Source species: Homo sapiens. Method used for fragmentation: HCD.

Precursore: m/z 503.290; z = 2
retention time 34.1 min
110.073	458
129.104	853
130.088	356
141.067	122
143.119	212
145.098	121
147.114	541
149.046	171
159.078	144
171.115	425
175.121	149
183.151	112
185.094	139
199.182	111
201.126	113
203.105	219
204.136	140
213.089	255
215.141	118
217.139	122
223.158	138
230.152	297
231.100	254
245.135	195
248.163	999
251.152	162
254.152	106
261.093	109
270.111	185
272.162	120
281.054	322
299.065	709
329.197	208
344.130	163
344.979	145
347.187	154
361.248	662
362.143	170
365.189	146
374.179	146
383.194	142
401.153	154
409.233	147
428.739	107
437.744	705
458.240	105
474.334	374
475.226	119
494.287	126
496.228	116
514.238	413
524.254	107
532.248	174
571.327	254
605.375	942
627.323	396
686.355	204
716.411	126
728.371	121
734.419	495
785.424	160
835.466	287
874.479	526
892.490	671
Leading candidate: LGTEMIITK, probability 65% or IGTEMIITK, probability 30%
The sequence fits with Ile and with Leu.
Fragment matches for the leading candidate:
129.10  y1-H2O
130.09  y1-NH3
141.07  GT-H2O internal
143.12  a2
147.11  y1
159.08  GT internal
171.12  b2
203.11  TE-CO internal
213.09  TE-H2O internal
215.14  IT internal
217.14  MI-CO internal
230.15  y2-H2O
231.10  TE internal
245.14  MI internal
248.16  y2
254.15  b3-H2O
261.09  EM internal
272.16  b3
344.13  TEM-H2O internal
361.25  y3
362.14  TEM internal
374.18  EMI internal
383.19  b4-H2O
409.23  y7-H2O 2+
437.74  y8-H2O 2+
474.33  y4
475.23  TEMI internal
494.29  p-H2O 2+
514.24  b5-H2O
532.25  b5
605.38  y5
627.32  b6-H2O
716.41  y6-H2O
734.42  y6
835.47  y7
874.48  y8-H2O
892.49  y8